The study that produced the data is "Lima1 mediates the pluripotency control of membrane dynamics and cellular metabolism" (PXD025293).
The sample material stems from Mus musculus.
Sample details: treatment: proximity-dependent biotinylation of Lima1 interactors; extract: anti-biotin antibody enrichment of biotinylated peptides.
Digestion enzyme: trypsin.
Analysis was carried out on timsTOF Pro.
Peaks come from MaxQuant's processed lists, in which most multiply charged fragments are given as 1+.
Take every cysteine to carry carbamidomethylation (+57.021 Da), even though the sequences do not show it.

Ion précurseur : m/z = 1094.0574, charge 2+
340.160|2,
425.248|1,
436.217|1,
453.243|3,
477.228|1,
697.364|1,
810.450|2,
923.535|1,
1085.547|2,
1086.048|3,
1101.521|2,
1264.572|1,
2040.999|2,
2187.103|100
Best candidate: PGGQLPFLLYGTEVHTDTNK (90%)
Formula: C99H151N25O31; Calculated monoisotopic mass: 2186.1008 Da; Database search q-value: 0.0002; Termini: one end was not made by the enzyme; Residues the ladder does not order: P1-Q4, P6-F7, G11-T16, D17-N19
Peaks accounted for: 340.16 b4, 425.25 a5, 436.22 b5-NH3, 453.24 b5, 477.23 y4, 697.36 b7, 810.45 b8, 923.54 b9, 1085.55 precursor-NH3^2+, 1086.05 precursor-NH3^2+ 13C, 1101.52 y10, 1264.57 y11, 2041.00 b19, 2187.10 precursor